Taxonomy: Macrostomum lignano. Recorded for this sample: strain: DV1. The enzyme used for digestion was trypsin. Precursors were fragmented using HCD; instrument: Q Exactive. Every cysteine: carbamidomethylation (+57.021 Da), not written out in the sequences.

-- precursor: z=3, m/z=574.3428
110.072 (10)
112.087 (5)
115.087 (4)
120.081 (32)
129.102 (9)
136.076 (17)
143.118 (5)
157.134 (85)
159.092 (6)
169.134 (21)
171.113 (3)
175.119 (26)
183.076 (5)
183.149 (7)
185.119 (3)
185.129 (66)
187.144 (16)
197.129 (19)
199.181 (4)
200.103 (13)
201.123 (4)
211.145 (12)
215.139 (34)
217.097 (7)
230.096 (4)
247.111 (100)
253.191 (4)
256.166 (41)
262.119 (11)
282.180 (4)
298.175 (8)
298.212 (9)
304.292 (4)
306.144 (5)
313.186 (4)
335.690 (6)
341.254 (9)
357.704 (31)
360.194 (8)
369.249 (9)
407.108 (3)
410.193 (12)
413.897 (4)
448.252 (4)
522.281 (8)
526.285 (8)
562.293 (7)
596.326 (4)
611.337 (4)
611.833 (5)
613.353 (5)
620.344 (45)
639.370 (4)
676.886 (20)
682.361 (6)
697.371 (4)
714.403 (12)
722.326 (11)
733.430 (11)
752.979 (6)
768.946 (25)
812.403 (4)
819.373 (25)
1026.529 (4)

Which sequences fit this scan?
ALAILPVTLDTPANRR
Reliability: secure, 99%

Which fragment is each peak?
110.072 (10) unassigned
112.087 (5) immonium R-17
115.087 (4) unassigned
120.081 (32) unassigned
129.102 (9) unassigned
136.076 (17) unassigned
143.118 (5) unassigned
157.134 (85) a2
159.092 (6) unassigned
169.134 (21) int(PV-28)
171.113 (3) unassigned
175.119 (26) y1
183.076 (5) unassigned
183.149 (7) int(LP-28)
185.119 (3) unassigned
185.129 (66) b2
187.144 (16) int(TL-28)
197.129 (19) int(PV)
199.181 (4) unassigned
200.103 (13) unassigned
201.123 (4) int(VT)
211.145 (12) int(LP)
215.139 (34) int(TL)
217.097 (7) unassigned
230.096 (4) unassigned
247.111 (100) unassigned
253.191 (4) unassigned
256.166 (41) b3
262.119 (11) unassigned
282.180 (4) unassigned
298.175 (8) int(PVT)
298.212 (9) int(LAI)
304.292 (4) unassigned
306.144 (5) unassigned
313.186 (4) unassigned
335.690 (6) unassigned
341.254 (9) a4
357.704 (31) y6^2
360.194 (8) unassigned
369.249 (9) b4
407.108 (3) unassigned
410.193 (12) unassigned
413.897 (4) unassigned
448.252 (4) unassigned
522.281 (8) y9^2
526.285 (8) int(PVTLD)
562.293 (7) unassigned
596.326 (4) y5-17
611.337 (4) y11-18^2
611.833 (5) y11-17^2
613.353 (5) y5
620.344 (45) y11^2
639.370 (4) unassigned
676.886 (20) y12^2
682.361 (6) unassigned
697.371 (4) y6-17
714.403 (12) y6
722.326 (11) unassigned
733.430 (11) y13^2
752.979 (6) unassigned
768.946 (25) y14^2
812.403 (4) y7-17
819.373 (25) unassigned
1026.529 (4) y9-17
Looks chimeric with: AQIAAYLGLPCNSVSR (3+), giving b2 200.10, b3 313.19, y4 448.25, y5 562.29, y6 722.33, y7 819.37